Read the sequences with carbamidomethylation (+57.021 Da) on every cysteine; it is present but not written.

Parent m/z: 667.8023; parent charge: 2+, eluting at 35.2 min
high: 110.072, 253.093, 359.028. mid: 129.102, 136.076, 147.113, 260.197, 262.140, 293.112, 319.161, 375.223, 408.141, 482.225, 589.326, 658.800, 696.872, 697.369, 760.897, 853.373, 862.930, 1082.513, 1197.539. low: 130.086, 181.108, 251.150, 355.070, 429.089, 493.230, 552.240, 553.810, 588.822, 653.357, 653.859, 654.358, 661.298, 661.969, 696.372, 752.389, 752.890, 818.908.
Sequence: HDGTGGQSIYGDK (0.99)
Modified residues: none; Matched intensity: 49%; Bonds covered: 6 of 12; Organism: Homo sapiens; Neutral mass: 1333.590 Da; Stretches of unproven order: G3-I9
Ion assignments: 110.072 imm H, 129.102 y_1-H2O, 130.086 y_1-NH3, 136.076 imm Y, 147.113 y_1, 253.093 b_2, 262.140 y_2, 319.161 y_3, 482.225 y_4, 658.800 parent-H2O++, 853.373 b_9, 1082.513 y_11, 1197.539 y_12

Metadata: The sample was sourced from Homo sapiens. Sample details: material: colorectal tissue, microdissected cells (FFPE); clinical group: cancer. enzyme=trypsin. For these spectra the fragmentation method was HCD.